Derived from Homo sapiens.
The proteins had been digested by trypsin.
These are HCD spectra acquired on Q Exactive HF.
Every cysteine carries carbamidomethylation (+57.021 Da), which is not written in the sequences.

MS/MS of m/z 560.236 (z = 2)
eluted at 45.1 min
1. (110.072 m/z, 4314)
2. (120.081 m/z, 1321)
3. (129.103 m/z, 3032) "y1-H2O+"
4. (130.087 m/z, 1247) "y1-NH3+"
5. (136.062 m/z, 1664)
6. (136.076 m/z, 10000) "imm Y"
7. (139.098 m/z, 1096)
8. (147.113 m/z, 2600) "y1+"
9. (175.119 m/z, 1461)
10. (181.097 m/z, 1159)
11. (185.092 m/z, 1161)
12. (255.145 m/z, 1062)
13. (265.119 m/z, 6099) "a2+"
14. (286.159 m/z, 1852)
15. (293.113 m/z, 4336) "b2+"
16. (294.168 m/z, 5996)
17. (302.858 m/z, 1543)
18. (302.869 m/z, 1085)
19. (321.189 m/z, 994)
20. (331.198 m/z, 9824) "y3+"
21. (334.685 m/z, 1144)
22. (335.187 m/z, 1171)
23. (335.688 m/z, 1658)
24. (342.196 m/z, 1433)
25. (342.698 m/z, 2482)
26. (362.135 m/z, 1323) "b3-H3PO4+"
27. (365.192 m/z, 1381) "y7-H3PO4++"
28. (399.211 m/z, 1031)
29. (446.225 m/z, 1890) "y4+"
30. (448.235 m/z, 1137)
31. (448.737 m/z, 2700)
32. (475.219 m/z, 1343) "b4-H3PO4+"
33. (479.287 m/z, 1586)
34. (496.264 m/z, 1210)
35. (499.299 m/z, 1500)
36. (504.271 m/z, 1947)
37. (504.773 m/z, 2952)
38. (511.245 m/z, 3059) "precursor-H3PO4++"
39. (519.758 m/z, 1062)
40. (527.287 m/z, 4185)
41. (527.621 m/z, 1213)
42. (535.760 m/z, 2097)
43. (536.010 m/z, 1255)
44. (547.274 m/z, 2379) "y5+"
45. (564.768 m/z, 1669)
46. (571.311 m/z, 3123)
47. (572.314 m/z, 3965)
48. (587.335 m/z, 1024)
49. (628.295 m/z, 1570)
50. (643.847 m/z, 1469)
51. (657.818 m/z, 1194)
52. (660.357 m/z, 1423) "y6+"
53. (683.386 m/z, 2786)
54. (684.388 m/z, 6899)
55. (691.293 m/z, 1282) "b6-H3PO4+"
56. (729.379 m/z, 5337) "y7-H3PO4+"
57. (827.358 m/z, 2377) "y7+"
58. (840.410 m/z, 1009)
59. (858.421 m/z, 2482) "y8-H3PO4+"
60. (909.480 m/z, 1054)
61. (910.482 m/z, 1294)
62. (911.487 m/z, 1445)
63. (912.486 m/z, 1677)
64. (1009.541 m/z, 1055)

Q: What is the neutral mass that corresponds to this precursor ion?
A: 1118.457 Da, from (m/z − 1.00728) × 2.

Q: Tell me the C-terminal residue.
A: Lysine (K).

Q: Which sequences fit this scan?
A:
1. YES[Phospho]LTDPSK - 0.99